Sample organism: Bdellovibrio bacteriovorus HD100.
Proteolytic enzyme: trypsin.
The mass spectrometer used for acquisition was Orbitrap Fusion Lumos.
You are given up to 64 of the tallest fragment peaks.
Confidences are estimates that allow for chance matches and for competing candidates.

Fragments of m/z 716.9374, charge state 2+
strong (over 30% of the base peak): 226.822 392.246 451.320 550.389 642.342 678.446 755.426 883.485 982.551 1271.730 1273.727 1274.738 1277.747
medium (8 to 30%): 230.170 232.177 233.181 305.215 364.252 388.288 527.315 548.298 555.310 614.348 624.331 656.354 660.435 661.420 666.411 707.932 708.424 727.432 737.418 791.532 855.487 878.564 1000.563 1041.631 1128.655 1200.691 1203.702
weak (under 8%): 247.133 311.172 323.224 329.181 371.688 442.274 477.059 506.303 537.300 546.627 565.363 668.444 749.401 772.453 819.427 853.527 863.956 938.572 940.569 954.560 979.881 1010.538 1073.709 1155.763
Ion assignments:
451.320	y1
550.389	y2
678.446	y3
791.532	y4
878.564	y5
1041.631	y6
392.246	b1
555.310	b2
642.342	b3
755.426	b4
883.485	b5
982.551	b6
660.435	y3-H2O
661.420	y3-NH3
537.300	b2-H2O
624.331	b3-H2O
737.418	b4-H2O
364.252	a1
527.315	a2
614.348	a3
727.432	a4
855.487	a5
954.560	a6
707.932	parent-H2O^2
708.424	parent-NH3^2
311.172	internal SIQ-H2O
329.181	internal SIQ
305.215	whole tag
Proposed peptide: [TMTpro]-SYSIQVK[TMTpro]
Probability correct: 99%
Modifications: a TMTpro tag on the N-terminus and a TMTpro tag on K7; Share of listed intensity explained: 57%; Backbone bonds with an ion: 6 of 6; Protein: Methyl-accepting chemotaxis protein (mcp, Q6MNZ1); Location: 4-10